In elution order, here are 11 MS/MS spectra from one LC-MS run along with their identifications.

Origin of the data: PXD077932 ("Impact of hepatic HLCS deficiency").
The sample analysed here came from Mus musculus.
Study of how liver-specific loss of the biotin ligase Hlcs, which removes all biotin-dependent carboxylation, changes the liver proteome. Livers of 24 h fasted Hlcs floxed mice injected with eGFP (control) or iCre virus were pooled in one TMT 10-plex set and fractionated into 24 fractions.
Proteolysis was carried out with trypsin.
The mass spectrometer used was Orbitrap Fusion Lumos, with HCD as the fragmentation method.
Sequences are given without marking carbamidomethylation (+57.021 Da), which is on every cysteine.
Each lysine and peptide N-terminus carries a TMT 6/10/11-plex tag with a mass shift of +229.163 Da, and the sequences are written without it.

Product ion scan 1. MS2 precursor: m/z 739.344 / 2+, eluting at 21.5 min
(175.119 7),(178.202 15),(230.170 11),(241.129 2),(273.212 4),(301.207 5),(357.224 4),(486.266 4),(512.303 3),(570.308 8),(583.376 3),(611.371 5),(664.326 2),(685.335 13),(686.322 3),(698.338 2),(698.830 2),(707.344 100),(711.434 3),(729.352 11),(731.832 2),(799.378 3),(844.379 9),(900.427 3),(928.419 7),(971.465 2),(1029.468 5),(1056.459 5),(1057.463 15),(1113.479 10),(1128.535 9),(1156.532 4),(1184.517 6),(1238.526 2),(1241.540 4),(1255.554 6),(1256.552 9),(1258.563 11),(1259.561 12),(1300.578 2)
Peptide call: AGPDDNEEVM[+15.9949]R
P(correct): 99%
Could also be: none in contention
Peak labels:
m/z 175.119: y1
m/z 230.170: cleaved tag
m/z 273.212: a1
m/z 301.207: b1
m/z 357.224: y3-CH4SO
m/z 486.266: y4-CH4SO
m/z 570.308: b4
m/z 685.335: b5
m/z 707.344: precursor-CH4SO++
m/z 729.352: y6-CH4SO
m/z 799.378: b6
m/z 844.379: y7-CH4SO
m/z 900.427: a7
m/z 928.419: b7
m/z 1029.468: a8
m/z 1056.459: y9-CH4SO
m/z 1057.463: b8
m/z 1113.479: y10-CH4SO
m/z 1128.535: a9
m/z 1156.532: b9

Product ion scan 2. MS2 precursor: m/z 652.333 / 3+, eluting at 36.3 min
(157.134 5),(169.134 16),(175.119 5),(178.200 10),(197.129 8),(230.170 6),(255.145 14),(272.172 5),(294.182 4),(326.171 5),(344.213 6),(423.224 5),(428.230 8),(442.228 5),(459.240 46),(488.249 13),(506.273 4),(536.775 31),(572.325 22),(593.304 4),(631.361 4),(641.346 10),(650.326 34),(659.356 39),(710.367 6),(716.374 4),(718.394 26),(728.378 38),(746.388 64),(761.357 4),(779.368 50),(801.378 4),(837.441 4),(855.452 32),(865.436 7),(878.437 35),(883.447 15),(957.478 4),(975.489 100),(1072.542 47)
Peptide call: NDISSHPPVEGSYAPR
P(correct): 99%
Could also be: none in contention
Peak labels:
m/z 169.134: internal PV-CO
m/z 175.119: y1
m/z 197.129: internal PV
m/z 230.170: cleaved tag
m/z 255.145: y2-NH3
m/z 272.172: y2
m/z 294.182: internal PPV
m/z 326.171: internal PVE
m/z 344.213: b1
m/z 423.224: internal PPVE
m/z 442.228: b6++
m/z 459.240: b2
m/z 488.249: y9++
m/z 506.273: y4
m/z 536.775: y10++
m/z 572.325: b3
m/z 593.304: y5
m/z 631.361: a4
m/z 641.346: b4-H2O
m/z 650.326: y6
m/z 659.356: b4
m/z 718.394: a5
m/z 728.378: b5-H2O
m/z 746.388: b5
m/z 761.357: y7-H2O
m/z 779.368: y7
m/z 855.452: a6
m/z 865.436: b6-H2O
m/z 878.437: y8
m/z 883.447: b6
m/z 957.478: y9-H2O
m/z 975.489: y9
m/z 1072.542: y10

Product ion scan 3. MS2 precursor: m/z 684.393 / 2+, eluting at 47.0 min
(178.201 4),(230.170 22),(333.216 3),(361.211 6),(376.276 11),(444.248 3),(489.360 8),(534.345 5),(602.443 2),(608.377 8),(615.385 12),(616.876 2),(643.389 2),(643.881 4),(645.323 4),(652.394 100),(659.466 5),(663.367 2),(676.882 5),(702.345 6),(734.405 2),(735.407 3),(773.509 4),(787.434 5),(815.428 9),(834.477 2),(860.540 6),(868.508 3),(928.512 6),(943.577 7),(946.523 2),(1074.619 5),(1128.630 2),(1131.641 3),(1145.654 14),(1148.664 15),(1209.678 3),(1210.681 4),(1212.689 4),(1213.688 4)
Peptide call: MM[+15.9949]SNGILK
P(correct): 85%
Could also be: other 15%
Peak labels:
m/z 230.170: cleaved tag
m/z 333.216: a1
m/z 361.211: b1
m/z 376.276: y1
m/z 444.248: b2-CH4SO
m/z 489.360: y2
m/z 602.443: y3
m/z 645.323: b4-CH4SO
m/z 652.394: precursor-CH4SO++
m/z 659.466: y4
m/z 702.345: b5-CH4SO
m/z 773.509: y5
m/z 815.428: b6-CH4SO
m/z 860.540: y6
m/z 928.512: b7-CH4SO
m/z 943.577: y7-CH4SO

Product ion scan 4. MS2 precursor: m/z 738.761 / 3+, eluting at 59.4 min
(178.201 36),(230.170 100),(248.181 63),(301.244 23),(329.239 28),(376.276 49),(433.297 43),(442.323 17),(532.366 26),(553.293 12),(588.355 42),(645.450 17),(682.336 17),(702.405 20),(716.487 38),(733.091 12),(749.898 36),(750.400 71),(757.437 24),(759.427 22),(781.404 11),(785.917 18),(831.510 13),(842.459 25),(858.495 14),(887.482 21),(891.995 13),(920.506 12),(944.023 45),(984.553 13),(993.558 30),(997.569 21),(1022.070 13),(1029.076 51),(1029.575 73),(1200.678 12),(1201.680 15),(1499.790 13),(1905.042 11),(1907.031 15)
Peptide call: VLMEGVRPSNADALVGK
P(correct): 99%
Could also be: none in contention
Peak labels:
m/z 230.170: cleaved tag
m/z 301.244: a1
m/z 329.239: b1
m/z 376.276: y1
m/z 433.297: y2
m/z 442.323: b2
m/z 532.366: y3
m/z 645.450: y4
m/z 702.405: b4
m/z 716.487: y5
m/z 733.091: precursor-NH3+++
m/z 749.898: b12++
m/z 759.427: b5
m/z 831.510: y6
m/z 858.495: b6
m/z 997.569: b7-NH3
m/z 1200.678: y10
m/z 1201.680: y10 isotope

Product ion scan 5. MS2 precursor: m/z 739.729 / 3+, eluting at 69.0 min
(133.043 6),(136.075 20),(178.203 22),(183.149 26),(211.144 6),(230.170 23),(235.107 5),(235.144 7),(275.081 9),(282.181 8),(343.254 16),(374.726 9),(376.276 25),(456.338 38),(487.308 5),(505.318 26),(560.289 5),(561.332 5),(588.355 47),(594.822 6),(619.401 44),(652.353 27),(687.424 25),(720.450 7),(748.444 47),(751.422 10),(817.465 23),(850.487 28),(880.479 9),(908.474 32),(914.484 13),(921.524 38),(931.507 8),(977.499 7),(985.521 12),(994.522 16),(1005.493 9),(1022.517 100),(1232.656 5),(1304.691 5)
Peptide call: LLYECNPIAYVM[+15.9949]EK
P(correct): 99%
Could also be: none in contention
Peak labels:
m/z 133.043: imm C(cam)
m/z 136.075: imm Y
m/z 183.149: internal PI-CO
m/z 211.144: internal PI
m/z 230.170: cleaved tag
m/z 235.107: internal AY
m/z 275.081: internal CN
m/z 282.181: internal PIA
m/z 343.254: b1
m/z 376.276: y1
m/z 456.338: b2
m/z 487.308: y2-H2O
m/z 505.318: y2
m/z 588.355: y3-CH4SO
m/z 619.401: b3
m/z 652.353: y3
m/z 687.424: y4-CH4SO
m/z 720.450: a4
m/z 748.444: b4
m/z 751.422: y4
m/z 850.487: y5-CH4SO
m/z 880.479: a5
m/z 908.474: b5
m/z 914.484: y5
m/z 921.524: y6-CH4SO
m/z 985.521: y6
m/z 994.522: a6
m/z 1005.493: b6-NH3
m/z 1022.517: b6
m/z 1232.656: b8

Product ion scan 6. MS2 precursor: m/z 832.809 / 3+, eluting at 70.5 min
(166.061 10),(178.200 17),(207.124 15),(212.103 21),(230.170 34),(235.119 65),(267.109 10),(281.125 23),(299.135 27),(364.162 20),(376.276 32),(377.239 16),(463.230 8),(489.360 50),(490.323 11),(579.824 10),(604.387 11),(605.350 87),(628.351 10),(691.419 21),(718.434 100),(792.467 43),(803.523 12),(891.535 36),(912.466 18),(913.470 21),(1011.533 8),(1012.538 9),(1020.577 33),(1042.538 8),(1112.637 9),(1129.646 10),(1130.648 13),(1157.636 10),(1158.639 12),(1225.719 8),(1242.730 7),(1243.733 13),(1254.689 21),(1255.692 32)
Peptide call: FIDLIPNSLPHEVTSDIK
P(correct): 99%
Could also be: none in contention
Peak labels:
m/z 207.124: internal PH-CO
m/z 212.103: internal PN
m/z 230.170: cleaved tag
m/z 235.119: internal PH
m/z 267.109: internal HE
m/z 281.125: internal PNS-H2O
m/z 299.135: internal PNS
m/z 364.162: internal PHE
m/z 376.276: y1
m/z 377.239: b1
m/z 463.230: internal PHEV
m/z 489.360: y2
m/z 490.323: b2
m/z 604.387: y3
m/z 605.350: b3
m/z 691.419: y4
m/z 718.434: b4
m/z 792.467: y5
m/z 891.535: y6
m/z 1020.577: y7
m/z 1129.646: b8
m/z 1130.648: b8 isotope
m/z 1157.636: y8
m/z 1158.639: y8 isotope
m/z 1242.730: b9
m/z 1254.689: y9
m/z 1255.692: y9 isotope

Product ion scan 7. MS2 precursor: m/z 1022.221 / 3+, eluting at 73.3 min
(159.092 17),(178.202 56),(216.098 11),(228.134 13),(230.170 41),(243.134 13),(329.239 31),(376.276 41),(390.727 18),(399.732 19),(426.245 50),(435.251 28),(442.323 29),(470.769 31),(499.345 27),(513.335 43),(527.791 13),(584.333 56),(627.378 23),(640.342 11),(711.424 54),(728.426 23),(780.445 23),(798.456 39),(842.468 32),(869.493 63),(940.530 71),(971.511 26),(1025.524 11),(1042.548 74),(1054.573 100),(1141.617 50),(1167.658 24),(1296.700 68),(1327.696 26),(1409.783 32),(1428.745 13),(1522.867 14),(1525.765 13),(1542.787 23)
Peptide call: VLGPDSAANLELINTWVAENTNHK
P(correct): 99%
Could also be: none in contention
Peak labels:
m/z 159.092: imm W
m/z 216.098: internal NT
m/z 228.134: internal NL
m/z 230.170: cleaved tag
m/z 243.134: internal LE
m/z 329.239: b1
m/z 376.276: y1
m/z 442.323: b2
m/z 499.345: b3
m/z 513.335: y2
m/z 627.378: y3
m/z 711.424: b5
m/z 728.426: y4
m/z 780.445: b6-H2O
m/z 798.456: b6
m/z 842.468: y5
m/z 869.493: b7
m/z 940.530: b8
m/z 971.511: y6
m/z 1025.524: y7-NH3
m/z 1042.548: y7
m/z 1054.573: b9
m/z 1141.617: y8
m/z 1167.658: b10
m/z 1296.700: b11
m/z 1327.696: y9
m/z 1409.783: b12
m/z 1428.745: y10
m/z 1522.867: b13
m/z 1525.765: y11-NH3
m/z 1542.787: y11

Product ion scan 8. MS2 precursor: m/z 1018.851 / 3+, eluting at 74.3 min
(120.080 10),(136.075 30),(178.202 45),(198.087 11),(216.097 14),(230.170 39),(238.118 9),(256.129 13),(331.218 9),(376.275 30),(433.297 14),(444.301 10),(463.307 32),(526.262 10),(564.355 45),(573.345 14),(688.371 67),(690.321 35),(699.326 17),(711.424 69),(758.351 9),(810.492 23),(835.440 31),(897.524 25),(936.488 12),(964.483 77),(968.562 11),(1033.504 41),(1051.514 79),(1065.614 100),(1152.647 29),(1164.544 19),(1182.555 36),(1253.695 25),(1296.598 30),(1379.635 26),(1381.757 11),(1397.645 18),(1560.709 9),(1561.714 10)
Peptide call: TIEDFESMNTYLQTSPASVFTSK
P(correct): 99%
Could also be: none in contention
Peak labels:
m/z 120.080: imm F
m/z 136.075: imm Y
m/z 198.087: internal NT-H2O
m/z 216.097: internal NT
m/z 230.170: cleaved tag
m/z 238.118: internal SPA-H2O
m/z 256.129: internal SPA
m/z 331.218: b1
m/z 376.275: y1
m/z 444.301: b2
m/z 463.307: y2
m/z 564.355: y3
m/z 573.345: b3
m/z 688.371: b4
m/z 711.424: y4
m/z 810.492: y5
m/z 835.440: b5
m/z 897.524: y6
m/z 936.488: a6
m/z 964.483: b6
m/z 968.562: y7
m/z 1033.504: b7-H2O
m/z 1051.514: b7
m/z 1065.614: y8
m/z 1152.647: y9
m/z 1164.544: b8-H2O
m/z 1182.555: b8
m/z 1253.695: y10
m/z 1296.598: b9
m/z 1379.635: b10-H2O
m/z 1381.757: y11
m/z 1397.645: b10
m/z 1560.709: b11
m/z 1561.714: b11 isotope

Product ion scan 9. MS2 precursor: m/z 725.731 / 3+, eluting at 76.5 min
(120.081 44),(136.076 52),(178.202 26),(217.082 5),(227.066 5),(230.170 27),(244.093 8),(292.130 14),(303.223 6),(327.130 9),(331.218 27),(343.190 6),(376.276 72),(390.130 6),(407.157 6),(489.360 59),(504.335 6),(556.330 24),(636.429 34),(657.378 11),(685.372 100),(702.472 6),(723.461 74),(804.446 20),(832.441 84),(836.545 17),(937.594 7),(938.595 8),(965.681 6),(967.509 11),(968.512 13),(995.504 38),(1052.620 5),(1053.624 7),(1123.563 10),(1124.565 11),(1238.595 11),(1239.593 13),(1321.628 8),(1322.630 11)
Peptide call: TPQEFYQDTLSFLK
P(correct): 99%
Could also be: none in contention
Peak labels:
m/z 120.081: imm F
m/z 136.076: imm Y
m/z 217.082: internal DT
m/z 230.170: cleaved tag
m/z 244.093: internal QD
m/z 292.130: internal YQ
m/z 303.223: a1
m/z 331.218: b1
m/z 376.276: y1
m/z 407.157: internal YQD
m/z 489.360: y2
m/z 556.330: b3
m/z 636.429: y3
m/z 657.378: a4
m/z 685.372: b4
m/z 723.461: y4
m/z 804.446: a5
m/z 832.441: b5
m/z 836.545: y5
m/z 937.594: y6
m/z 938.595: y6 isotope
m/z 967.509: a6
m/z 968.512: a6 isotope
m/z 995.504: b6
m/z 1052.620: y7
m/z 1053.624: y7 isotope
m/z 1123.563: b7
m/z 1124.565: b7 isotope
m/z 1238.595: b8
m/z 1239.593: b8 isotope
m/z 1321.628: b9-H2O
m/z 1322.630: b9-H2O isotope

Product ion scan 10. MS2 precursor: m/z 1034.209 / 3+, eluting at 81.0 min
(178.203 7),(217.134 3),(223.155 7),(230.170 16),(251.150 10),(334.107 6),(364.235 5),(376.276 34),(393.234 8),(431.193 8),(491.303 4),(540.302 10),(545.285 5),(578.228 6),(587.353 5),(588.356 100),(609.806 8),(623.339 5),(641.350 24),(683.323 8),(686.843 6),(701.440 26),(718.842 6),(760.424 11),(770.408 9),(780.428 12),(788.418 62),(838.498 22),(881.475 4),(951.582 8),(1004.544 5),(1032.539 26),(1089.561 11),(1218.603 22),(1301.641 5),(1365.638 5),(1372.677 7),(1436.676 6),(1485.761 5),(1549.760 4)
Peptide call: YFTFPFGEM[+15.9949]ALSAEEALIHLPDK
P(correct): 99%
Could also be: none in contention
Peak labels:
m/z 223.155: internal IH-CO
m/z 230.170: cleaved tag
m/z 251.150: internal IH
m/z 334.107: internal GEM[+15.9949]
m/z 364.235: internal LIH
m/z 376.276: y1
m/z 393.234: b1
m/z 431.193: internal PFGE
m/z 491.303: y2
m/z 540.302: b2
m/z 578.228: internal PFGEM[+15.9949]
m/z 588.356: y3
m/z 623.339: b3-H2O
m/z 641.350: b3
m/z 701.440: y4
m/z 760.424: a4
m/z 770.408: b4-H2O
m/z 788.418: b4
m/z 838.498: y5
m/z 951.582: y6
m/z 1004.544: a6
m/z 1032.539: b6
m/z 1089.561: b7
m/z 1218.603: b8
m/z 1301.641: b9-CH4SO
m/z 1365.638: b9
m/z 1372.677: b10-CH4SO
m/z 1436.676: b10
m/z 1485.761: b11-CH4SO
m/z 1549.760: b11

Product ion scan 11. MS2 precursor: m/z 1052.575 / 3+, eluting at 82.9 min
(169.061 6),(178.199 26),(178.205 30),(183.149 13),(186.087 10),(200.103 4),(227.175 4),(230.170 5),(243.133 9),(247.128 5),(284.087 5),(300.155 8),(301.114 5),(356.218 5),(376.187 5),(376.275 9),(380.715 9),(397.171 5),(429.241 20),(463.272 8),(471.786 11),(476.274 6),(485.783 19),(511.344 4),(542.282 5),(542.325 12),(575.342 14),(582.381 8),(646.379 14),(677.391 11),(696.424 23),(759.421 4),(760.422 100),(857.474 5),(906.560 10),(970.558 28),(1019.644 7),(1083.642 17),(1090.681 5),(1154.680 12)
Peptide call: M[+15.9949]VVANPILAQADIDFLLGELELLGQDL
P(correct): 90%
Could also be: none in contention
Peak labels:
m/z 230.170: cleaved tag
m/z 247.128: y2
m/z 300.155: internal ADI
m/z 301.114: internal GQD
m/z 356.218: internal LEL
m/z 376.187: internal IDF
m/z 476.274: b2
m/z 511.344: b3-CH4SO
m/z 575.342: b3
m/z 582.381: b4-CH4SO
m/z 646.379: b4
m/z 696.424: b5-CH4SO
m/z 760.422: b5
m/z 857.474: b6
m/z 906.560: b7-CH4SO
m/z 970.558: b7
m/z 1019.644: b8-CH4SO
m/z 1083.642: b8
m/z 1090.681: b9-CH4SO
m/z 1154.680: b9